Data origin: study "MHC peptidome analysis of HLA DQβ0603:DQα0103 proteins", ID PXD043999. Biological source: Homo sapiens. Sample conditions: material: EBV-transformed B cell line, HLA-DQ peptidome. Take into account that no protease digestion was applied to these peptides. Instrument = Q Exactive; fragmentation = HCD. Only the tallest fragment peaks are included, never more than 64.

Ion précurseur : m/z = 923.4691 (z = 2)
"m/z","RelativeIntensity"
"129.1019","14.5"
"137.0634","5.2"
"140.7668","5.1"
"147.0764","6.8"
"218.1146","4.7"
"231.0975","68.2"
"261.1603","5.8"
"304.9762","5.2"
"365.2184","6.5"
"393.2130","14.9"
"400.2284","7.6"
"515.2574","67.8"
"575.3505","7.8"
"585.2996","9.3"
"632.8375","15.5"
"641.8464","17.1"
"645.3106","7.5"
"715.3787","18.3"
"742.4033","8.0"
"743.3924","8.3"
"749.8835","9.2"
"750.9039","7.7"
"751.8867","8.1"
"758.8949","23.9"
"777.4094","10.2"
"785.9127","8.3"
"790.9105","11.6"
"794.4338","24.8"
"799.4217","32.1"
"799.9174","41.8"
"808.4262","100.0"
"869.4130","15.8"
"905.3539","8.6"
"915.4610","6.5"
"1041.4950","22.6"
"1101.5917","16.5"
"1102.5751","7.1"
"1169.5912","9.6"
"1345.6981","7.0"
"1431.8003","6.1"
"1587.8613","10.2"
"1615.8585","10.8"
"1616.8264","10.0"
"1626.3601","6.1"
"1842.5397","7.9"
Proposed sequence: DRKDPQETAKLFSVPD
Conf.: 0.99
Formula: C80H128N22O28
Calculated mass: 1844.9268 Da
Bonds covered: 9 of 15
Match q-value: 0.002
Protein's organism: Homo sapiens
Precursor neutral mass: 1844.924 Da
Order not shown by the fragments: D1-K3, P5-E7, T8-A9, P15-D16
Peaks accounted for: 231.10 -> y2, 261.16 -> int(LF), 400.23 -> b3, 515.26 -> b4, 585.30 -> b10^2, 632.84 -> b11-H2O^2, 641.85 -> b11^2, 715.38 -> b12^2, 749.88 -> b13-H2O^2, 758.89 -> b13^2, 799.42 -> b14-H2O^2, 799.92 -> b14-NH3^2, 808.43 -> b14^2, 869.41 -> b7, 1041.50 -> b9, 1169.59 -> b10, 1615.86 -> b14